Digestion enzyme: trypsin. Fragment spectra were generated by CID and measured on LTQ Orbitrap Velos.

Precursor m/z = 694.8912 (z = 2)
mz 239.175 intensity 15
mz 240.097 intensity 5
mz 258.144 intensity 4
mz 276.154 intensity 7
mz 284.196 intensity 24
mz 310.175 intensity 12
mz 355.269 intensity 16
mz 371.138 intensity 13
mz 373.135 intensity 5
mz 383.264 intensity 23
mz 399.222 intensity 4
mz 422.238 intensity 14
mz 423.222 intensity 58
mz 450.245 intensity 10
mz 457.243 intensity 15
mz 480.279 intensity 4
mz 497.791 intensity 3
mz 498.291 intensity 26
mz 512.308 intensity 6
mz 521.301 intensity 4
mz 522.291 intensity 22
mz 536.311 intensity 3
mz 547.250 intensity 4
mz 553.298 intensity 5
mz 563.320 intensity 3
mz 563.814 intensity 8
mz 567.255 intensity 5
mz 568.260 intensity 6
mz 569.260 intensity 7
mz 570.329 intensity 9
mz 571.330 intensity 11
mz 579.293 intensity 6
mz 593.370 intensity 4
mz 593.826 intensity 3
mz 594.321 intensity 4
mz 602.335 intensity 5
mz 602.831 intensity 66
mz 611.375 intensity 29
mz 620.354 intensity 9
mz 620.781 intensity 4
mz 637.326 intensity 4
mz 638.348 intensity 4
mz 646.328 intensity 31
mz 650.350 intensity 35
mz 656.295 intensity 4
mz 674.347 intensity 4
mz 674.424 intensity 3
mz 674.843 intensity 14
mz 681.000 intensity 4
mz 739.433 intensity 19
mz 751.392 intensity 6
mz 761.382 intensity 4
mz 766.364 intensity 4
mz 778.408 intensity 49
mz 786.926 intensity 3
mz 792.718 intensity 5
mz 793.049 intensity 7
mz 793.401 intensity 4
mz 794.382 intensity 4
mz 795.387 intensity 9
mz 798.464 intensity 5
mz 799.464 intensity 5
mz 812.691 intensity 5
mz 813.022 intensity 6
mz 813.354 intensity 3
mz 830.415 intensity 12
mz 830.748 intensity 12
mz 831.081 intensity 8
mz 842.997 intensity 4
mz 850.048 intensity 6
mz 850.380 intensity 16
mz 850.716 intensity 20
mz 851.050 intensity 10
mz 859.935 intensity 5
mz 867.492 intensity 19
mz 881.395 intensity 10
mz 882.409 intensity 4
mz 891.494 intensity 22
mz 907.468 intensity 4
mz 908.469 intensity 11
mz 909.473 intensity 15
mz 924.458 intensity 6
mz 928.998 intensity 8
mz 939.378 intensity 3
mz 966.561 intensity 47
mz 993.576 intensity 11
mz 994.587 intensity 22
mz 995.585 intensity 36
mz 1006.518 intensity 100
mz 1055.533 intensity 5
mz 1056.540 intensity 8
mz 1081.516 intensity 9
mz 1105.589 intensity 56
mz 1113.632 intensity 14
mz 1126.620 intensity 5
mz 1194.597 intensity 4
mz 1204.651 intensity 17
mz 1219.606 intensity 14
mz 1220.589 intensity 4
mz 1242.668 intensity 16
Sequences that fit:
1. IAVVDIQQVFQ[Deamidated]K | 99%
Calculated mass: 1387.7711 Da
Precursor mass error: -2.4 ppm
Share of listed intensity explained: 54%
Cleavages seen: 11 of 11
Marked peaks: y2-H2O 258.144, y2 276.154, b3 284.196, a4 355.269, b4 383.264, y3 423.222, b5-H2O 480.279, b5 498.291, y4 522.291, y9++ 553.298, b6-H2O 593.370, y10-H2O++ 593.826, y10-NH3++ 594.321, y10++ 602.831, b6 611.375, y11++ 638.348, y5 650.350, b7 739.433, y6-NH3 761.382, y6 778.408, b8 867.492, y7 891.494, b9 966.561, y8 1006.518, y9 1105.589, b10 1113.632, y10 1204.651, b11 1242.668